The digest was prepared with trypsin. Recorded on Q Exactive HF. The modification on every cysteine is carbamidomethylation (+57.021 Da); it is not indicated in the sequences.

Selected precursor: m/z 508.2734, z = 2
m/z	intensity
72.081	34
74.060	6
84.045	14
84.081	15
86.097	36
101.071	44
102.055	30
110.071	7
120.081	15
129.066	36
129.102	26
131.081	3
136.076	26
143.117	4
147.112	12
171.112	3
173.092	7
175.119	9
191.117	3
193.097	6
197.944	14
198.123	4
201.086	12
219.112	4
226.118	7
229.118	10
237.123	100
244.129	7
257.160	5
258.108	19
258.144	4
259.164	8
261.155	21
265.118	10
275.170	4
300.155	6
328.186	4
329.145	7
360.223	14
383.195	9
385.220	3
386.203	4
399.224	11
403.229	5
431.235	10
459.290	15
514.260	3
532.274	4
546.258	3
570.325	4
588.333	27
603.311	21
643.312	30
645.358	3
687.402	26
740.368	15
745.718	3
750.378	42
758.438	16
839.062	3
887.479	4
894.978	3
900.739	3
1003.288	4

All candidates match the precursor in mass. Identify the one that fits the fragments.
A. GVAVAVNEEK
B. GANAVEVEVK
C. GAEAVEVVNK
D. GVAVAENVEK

Option C: GAEAVEVVNK.

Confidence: 99%
Labelled peaks: 72.081 = V immonium, 84.045 = E-H2O immonium, 84.081 = K-NH3 immonium, 101.071 = a2, 102.055 = E immonium, 129.066 = b2, 129.102 = y1-H2O, 147.112 = y1, 244.129 = y2-NH3, 258.108 = b3, 261.155 = y2, 300.155 = int(EAV), 328.186 = int(VEV), 329.145 = b4, 360.223 = y3, 399.224 = int(AVEV), 459.290 = y4, 570.325 = y5-H2O, 588.333 = y5, 687.402 = y6, 758.438 = y7, 887.479 = y8
Likely interfering peptide: TYFAEQQK (2+, m/z 507.75): 265.118 = b2, 275.170 = y2, 403.229 = y3, 532.274 = y4, 603.311 = y5, 750.378 = y6